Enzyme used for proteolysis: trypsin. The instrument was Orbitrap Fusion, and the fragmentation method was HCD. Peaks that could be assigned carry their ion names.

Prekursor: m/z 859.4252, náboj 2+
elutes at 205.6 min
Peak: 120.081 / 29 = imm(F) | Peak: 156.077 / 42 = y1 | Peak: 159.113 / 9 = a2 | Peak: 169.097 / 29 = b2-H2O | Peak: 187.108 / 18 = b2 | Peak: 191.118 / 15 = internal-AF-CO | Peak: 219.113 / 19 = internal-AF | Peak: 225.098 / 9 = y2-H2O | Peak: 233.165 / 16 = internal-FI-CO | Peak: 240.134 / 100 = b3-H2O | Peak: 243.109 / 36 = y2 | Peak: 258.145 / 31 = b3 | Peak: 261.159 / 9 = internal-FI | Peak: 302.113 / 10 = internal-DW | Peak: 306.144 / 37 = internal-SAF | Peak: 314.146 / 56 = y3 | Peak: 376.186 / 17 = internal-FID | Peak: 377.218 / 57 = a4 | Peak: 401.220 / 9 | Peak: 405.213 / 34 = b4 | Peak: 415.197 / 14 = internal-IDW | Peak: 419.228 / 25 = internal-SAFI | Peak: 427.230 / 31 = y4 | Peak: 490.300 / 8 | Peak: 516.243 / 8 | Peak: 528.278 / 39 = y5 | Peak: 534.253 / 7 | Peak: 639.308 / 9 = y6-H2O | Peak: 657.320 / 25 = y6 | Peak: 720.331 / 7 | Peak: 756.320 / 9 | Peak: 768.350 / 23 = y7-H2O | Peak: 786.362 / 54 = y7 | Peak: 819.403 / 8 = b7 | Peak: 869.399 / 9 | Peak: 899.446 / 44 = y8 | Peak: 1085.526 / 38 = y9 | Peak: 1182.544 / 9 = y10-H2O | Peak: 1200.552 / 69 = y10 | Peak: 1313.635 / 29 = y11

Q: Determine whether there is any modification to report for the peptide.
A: No reportable modification.

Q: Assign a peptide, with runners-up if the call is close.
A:
* VSAFIDWIEETIASH 0.99

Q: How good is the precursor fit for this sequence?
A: We calculate m/z 859.4252, so the error is 0.0 ppm.

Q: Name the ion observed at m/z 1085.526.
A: m/z 1085.526: y9, the last 9 residues (WIEETIASH), charge 1+.

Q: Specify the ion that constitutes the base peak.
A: That peak, m/z 240.134, is b3-H2O: the first 3 residues (VSA), charge 1+ after loss of water.